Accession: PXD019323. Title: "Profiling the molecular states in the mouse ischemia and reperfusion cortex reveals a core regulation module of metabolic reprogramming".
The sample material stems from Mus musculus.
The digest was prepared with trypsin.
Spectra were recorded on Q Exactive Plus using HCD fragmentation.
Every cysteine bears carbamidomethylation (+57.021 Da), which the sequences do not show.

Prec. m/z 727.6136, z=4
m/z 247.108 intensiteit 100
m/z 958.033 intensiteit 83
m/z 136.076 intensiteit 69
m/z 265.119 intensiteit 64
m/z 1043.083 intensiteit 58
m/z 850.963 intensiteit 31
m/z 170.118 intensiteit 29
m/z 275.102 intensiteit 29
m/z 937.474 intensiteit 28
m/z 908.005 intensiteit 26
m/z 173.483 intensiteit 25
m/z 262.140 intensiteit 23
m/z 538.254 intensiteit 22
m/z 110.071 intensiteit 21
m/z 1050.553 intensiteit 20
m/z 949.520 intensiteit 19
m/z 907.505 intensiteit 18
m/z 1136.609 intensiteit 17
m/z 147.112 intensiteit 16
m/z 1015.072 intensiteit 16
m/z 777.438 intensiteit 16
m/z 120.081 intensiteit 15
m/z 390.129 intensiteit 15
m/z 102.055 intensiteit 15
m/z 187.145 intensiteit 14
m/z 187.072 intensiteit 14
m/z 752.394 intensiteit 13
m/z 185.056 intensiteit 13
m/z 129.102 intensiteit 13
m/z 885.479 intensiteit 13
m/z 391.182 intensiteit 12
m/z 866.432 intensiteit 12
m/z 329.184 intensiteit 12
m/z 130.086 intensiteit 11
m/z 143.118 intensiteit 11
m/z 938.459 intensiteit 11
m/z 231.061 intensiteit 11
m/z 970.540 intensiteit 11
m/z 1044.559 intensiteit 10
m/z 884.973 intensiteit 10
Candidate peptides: {"EYDDNGEGITIFRPLHLANK[+86.0368]FEDK": 0.90}
Modifications: hydroxyisobutyrylation on K20; Chemical formula: C130H195N33O43; Precursor error: +5.7 ppm; Share of listed intensity explained: 71%; Bond coverage: 13 of 23; Species: Mus musculus; Neutral mass: 2906.425 Da; Order taken from the database: E1-E7, G8-I9, R13-H16
Peak labels: 147.112 y1 | 262.140 y2 | 391.182 y3 | 538.254 y4 | 752.394 y5 | 866.432 y6 | 937.474 y7 | 1050.553 y8 | 777.438 y12 2+ | 850.963 y13 2+ | 907.505 y14 2+ | 958.033 y15 2+ | 1043.083 y17 2+ | 129.102 y1-H2O | 130.086 y1-NH3 | 949.520 y15-NH3 2+ | 275.102 b2-H2O | 390.129 b3-H2O | 102.055 a1 | 265.119 a2 | 187.072 internal-GE | 231.061 internal-DD | 329.184 internal-NK[+86.0368] | 110.071 Imm-H | 120.081 Imm-F | 136.076 Imm-Y | 908.005 y14 2+ M+1